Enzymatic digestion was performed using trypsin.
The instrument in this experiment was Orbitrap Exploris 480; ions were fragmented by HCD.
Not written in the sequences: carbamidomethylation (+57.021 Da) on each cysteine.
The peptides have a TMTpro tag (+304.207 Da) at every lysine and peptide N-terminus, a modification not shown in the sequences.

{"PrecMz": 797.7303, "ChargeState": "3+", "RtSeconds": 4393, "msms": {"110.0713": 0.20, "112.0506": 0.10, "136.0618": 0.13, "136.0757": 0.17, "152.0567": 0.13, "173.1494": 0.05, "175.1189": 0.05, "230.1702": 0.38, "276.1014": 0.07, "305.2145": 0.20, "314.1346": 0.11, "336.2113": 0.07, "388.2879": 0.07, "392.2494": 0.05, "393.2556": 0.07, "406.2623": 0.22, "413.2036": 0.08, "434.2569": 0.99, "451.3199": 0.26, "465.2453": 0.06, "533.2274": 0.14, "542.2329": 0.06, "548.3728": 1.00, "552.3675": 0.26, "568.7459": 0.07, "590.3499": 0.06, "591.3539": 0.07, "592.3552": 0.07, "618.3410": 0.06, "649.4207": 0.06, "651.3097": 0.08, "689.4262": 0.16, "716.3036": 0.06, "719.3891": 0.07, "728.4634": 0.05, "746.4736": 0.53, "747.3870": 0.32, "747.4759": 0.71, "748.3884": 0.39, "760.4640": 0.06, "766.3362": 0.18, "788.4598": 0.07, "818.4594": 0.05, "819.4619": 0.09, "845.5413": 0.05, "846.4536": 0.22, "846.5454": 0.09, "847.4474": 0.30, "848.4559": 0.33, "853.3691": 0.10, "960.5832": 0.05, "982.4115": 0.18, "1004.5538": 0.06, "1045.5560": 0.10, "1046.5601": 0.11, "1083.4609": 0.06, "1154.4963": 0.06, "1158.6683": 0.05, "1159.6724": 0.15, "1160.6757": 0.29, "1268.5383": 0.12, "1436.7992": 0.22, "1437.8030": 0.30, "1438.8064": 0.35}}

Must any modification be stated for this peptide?
Modifications to report: none.

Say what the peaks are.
{"451.3199": "y1", "552.3675": "y2", "689.4262": "y3", "760.4640": "y4", "960.5832": "y6", "465.2453": "b1", "651.3097": "b3", "766.3362": "b4", "853.3691": "b5", "982.4115": "b6", "1083.4609": "b7", "1154.4963": "b8", "1268.5383": "b9", "336.2113": "y3-H2O^2", "110.0713": "Imm-H", "136.0757": "Imm-Y", "305.2145": "whole tag"}

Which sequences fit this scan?
CADDSETANYISAHTK (prob. 99%)
Likely interfering peptide: EPSEVPTPK, charge 2, m/z 796.46; its peaks: y2 548.3728, b3 618.3410, y3 649.4207, y4 746.4736, b4 747.3870, y5 845.5413, b5 846.4536, y8 1158.6683